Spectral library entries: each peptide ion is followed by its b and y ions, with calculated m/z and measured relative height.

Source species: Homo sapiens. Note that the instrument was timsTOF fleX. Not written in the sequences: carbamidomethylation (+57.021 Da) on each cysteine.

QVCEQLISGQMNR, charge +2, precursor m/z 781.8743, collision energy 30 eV
388.165:0.38 [b3]
420.202:0.37 [y3]
517.208:0.73 [b4]
548.261:0.54 [y4]
605.282:0.39 [y5]
645.266:0.49 [b5]
692.314:1.00 [y6]
758.350:0.36 [b6]
805.398:0.29 [y7]
871.434:0.52 [b7]
918.483:0.12 [y8]
958.466:0.38 [b8]
1015.488:0.16 [b9]
1046.541:0.30 [y9]
1175.584:0.38 [y10]
1274.587:0.39 [b11]
1335.614:0.13 [y11]

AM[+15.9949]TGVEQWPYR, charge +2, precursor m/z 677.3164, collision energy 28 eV
320.127:0.43 [b3]
377.149:0.94 [b4]
435.235:0.76 [y3]
605.260:0.37 [b6]
621.314:0.62 [y4]
733.319:0.32 [b7]
749.373:0.78 [y5]
878.416:1.00 [y6]
919.398:0.56 [b8]
977.484:0.56 [y7]
1034.505:0.44 [y8]
1135.553:0.55 [y9]

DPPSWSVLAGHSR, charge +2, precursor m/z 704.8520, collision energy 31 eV
310.140:0.91 [b3]
397.172:0.44 [b4]
399.210:0.51 [y3]
456.231:0.63 [y4]
527.268:0.52 [y5]
583.251:0.69 [b5]
640.353:0.61 [y6]
670.283:0.11 [b6]
739.421:0.82 [y7]
769.352:1.00 [b7]
826.453:0.91 [y8]
882.436:0.54 [b8]
953.473:0.54 [b9]
1012.532:0.82 [y9]
1099.564:0.43 [y10]
1196.617:0.33 [y11]

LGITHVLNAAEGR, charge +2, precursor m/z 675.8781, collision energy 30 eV
232.140:1.00 [y2]
361.183:0.25 [y3]
503.257:0.46 [y5]
522.303:0.94 [b5]
617.300:0.54 [y6]
621.372:0.38 [b6]
730.384:0.54 [y7]
734.456:0.09 [b7]
829.453:0.56 [y8]
919.536:0.53 [b9]
966.512:0.43 [y9]
990.573:0.38 [b10]
1067.559:0.29 [y10]

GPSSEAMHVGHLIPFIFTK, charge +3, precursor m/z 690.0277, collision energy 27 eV
329.146:0.46 [b4]
458.188:0.39 [b5]
545.740:0.17 [b11++]
586.845:0.55 [y10++]
602.282:0.61 [b12++]
704.909:0.55 [y12++]
752.434:0.57 [y6]
805.947:0.77 [y14++]
865.518:1.00 [y7]
913.985:0.73 [y16++]
953.415:0.47 [b10]
957.501:0.25 [y17++]

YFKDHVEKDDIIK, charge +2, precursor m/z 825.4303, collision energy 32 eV
554.261:0.72 [b4]
731.430:1.00 [y6]
790.388:0.36 [b6]
860.472:0.51 [y7]
1096.600:0.89 [y9]

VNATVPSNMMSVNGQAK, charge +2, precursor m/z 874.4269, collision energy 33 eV
386.203:1.00 [b4]
485.272:0.56 [b5]
703.373:0.36 [y7]
834.414:0.56 [y8]
965.454:0.13 [y9]
1079.497:0.75 [y10]
1263.582:0.31 [y12]
1362.650:0.31 [y13]
1463.698:0.19 [y14]
1601.741:0.57 [b16]

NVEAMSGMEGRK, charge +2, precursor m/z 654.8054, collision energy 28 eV
343.161:0.45 [b3]
414.198:0.54 [b4]
545.239:0.50 [b5]
632.271:1.00 [b6]
677.340:0.60 [y6]
764.372:0.20 [y7]
895.412:0.67 [y8]
966.450:0.29 [y9]
1095.492:0.42 [y10]

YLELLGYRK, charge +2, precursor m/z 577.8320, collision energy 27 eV
277.155:0.64 [b2]
406.197:1.00 [b3]
519.281:0.49 [b4]
523.299:0.67 [y4]
632.365:0.28 [b5]
636.383:0.33 [y5]
749.467:0.48 [y6]
878.509:0.25 [y7]
991.594:0.18 [y8]

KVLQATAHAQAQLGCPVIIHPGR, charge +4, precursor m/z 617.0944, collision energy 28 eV
329.193:0.68 [y3]
444.774:0.28 [y8++]
460.769:0.79 [b9++]
466.252:0.30 [y4]
524.799:0.70 [b10++]
553.300:0.51 [y10++]
560.317:0.70 [b11++]
579.336:1.00 [y5]
609.842:0.70 [y11++]
641.398:0.20 [b6]
680.888:0.45 [b13++]
692.420:0.52 [y6]
709.390:0.55 [y13++]
709.399:0.71 [b14++]
789.414:0.41 [b15++]
791.489:0.21 [y7]
888.541:0.18 [y8]
944.017:0.42 [b18++]
1000.559:0.51 [b19++]
1048.572:0.23 [y9]
1346.736:0.39 [y12]

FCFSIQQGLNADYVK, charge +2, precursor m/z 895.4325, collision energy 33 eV
409.245:1.00 [y3]
455.175:0.60 [b3]
524.271:0.81 [y4]
655.291:0.58 [b5]
879.457:0.34 [y8]
1007.516:0.49 [y9]
1135.574:0.34 [y10]
1381.620:0.91 [b12]

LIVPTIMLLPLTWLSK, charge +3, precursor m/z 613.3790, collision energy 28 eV
422.750:0.62 [y7++]
747.440:0.75 [y6]
756.947:1.00 [y13++]
768.469:0.26 [b7]
806.481:0.17 [y14++]
844.493:0.36 [y7]
881.553:0.07 [b8]